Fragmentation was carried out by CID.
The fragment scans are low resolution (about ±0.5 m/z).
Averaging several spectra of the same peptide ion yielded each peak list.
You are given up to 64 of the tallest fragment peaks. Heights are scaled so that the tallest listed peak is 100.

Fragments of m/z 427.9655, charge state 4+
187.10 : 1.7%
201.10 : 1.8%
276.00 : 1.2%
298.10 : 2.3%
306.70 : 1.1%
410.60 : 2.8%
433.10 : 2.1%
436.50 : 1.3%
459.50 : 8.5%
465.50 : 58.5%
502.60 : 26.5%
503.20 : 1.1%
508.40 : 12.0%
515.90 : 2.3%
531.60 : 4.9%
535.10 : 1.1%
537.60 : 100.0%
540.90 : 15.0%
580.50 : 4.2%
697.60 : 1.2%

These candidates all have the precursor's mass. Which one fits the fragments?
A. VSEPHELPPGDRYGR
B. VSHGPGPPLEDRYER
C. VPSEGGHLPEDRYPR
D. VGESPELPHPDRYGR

Best fit: A

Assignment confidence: 0.99
Peak labels: 410.60 y7++; 459.50 y8++; 515.90 y9++; 580.50 y10++; 465.50 y12+++; 508.40 y13+++; 537.60 y14+++; 298.10 b3-H2O+; 502.60 y13-H2O+++ or y13-NH3+++